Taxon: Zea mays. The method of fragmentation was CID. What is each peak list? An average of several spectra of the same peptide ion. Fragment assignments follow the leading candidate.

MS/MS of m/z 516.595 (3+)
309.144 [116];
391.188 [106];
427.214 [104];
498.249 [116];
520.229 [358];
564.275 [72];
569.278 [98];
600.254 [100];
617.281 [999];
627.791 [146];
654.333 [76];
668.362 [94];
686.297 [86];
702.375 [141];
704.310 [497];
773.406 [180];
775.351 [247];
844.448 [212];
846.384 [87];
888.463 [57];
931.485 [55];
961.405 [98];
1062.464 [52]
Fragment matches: y3 +ESR (391.19), y4 +E (520.23), y5 +P (617.28), y5 2+ (309.14), y6 +S (704.31), y7 +A (775.35), y8 +A (846.38), y9 +D (961.41), y10 +T (1062.46), b6 (702.38), b7 +A (773.41), b8 +A (844.45), b9 +S (931.49), y5-NH3 (600.25), y6-H2O (686.30), y12-H2O 2+ (627.79), internal PLTD (427.21), internal PLTDA (498.25), internal PLTDAA (569.28)
Potential peptides: {"FKPLTDAASPEESR": "99%"}
Matched intensity: 93%; Bonds covered: 8 of 13; Residues the ladder does not order: F1-L4, E12-R14